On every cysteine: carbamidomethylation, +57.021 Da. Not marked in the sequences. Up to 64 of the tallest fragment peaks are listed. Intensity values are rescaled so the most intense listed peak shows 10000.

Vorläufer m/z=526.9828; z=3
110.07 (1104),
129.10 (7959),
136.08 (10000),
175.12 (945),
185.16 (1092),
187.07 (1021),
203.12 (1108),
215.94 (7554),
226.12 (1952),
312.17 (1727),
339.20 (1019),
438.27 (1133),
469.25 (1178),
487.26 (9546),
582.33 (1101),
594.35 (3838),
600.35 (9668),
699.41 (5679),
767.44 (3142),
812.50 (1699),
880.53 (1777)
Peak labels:
  175.12 y1+
  487.26 y5+
  600.35 y6+
  699.41 y7+
  812.50 y8+
  767.44 b7+
  880.53 b8+
  312.17 y3-NH3+
  469.25 y5-H2O+
  226.12 internal QP
  339.20 internal PQI
  438.27 internal PQIV
Suggested sequence: LKATQPQIVIGTPGR [fairly confident]
PTMs: none; Precursor mass error: +0.8 ppm; Share of listed intensity explained: 53%; Bonds covered: 5 of 14; Protein: DEAD-box ATP-dependent RNA helicase CshB (cshB, A0AAX1JZX5); Residues: 118-132; Precursor neutral mass: 1577.927 Da

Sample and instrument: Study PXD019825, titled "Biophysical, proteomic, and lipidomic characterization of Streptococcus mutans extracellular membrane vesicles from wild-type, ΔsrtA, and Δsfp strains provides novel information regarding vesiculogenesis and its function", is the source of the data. This sample is of Streptococcus mutans serotype C origin. Conditions of this sample: material: cytoplasmic membrane; medium: Terleckyj defined medium; genotype: srtA deletion. Protein cleavage by trypsin. For these measurements the instrument was Q Exactive HF.